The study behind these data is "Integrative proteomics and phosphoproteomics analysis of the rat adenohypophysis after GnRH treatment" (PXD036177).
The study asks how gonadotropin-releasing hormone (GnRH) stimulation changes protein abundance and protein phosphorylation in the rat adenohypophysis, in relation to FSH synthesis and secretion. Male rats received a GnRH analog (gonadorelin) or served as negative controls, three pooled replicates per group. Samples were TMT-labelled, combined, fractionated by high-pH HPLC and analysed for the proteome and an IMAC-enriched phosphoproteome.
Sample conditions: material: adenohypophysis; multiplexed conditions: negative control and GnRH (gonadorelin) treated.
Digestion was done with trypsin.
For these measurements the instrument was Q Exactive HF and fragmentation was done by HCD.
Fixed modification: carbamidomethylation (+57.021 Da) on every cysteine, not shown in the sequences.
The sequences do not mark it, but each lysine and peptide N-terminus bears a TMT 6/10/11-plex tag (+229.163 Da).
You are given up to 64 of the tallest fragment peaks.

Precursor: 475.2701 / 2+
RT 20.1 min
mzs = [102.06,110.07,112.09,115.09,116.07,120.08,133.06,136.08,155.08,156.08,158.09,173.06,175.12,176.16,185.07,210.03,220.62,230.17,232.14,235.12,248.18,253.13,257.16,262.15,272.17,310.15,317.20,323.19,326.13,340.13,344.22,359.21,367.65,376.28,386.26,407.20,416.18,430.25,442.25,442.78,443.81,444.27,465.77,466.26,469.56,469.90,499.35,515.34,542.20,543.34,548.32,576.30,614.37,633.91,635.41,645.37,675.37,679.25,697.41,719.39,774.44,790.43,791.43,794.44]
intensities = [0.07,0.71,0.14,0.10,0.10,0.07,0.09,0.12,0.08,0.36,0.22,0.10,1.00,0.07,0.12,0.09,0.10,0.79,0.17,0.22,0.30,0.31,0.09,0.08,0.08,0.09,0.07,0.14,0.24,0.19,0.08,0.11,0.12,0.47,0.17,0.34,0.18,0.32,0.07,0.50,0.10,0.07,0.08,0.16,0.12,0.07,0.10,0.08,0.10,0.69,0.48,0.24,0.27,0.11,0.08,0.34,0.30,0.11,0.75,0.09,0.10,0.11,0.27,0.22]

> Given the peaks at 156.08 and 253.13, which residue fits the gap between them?
The match is proline (P): gap 97.05, residue mass 97.05.

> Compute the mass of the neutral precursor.
948.526 Da, where the mass equals 2 times (m/z − 1.00728).

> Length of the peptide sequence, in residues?
7 residues in total.

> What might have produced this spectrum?
EALPGPH (confident, 99%)

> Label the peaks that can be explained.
{"102.06": "imm(E)", "110.07": "imm(H)", "156.08": "y1", "230.17": "whole tag", "235.12": "y2-H2O", "253.13": "y2", "310.15": "y3", "359.21": "b1", "407.20": "y4", "430.25": "b2", "466.26": "precursor-H2O++", "515.34": "a3", "543.34": "b3", "697.41": "b5"}

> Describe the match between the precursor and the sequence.
That is an error of +2.6 ppm, since the calculated m/z is 475.2689.

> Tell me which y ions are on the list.
y1, y2, y3 and y4.

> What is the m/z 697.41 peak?
Ion b5 is the peak at m/z 697.41: the first 5 residues (EALPG), charge 1+.

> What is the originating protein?
Sortilin-related receptor (Sorl1, P0DSP1), residues 532 to 538.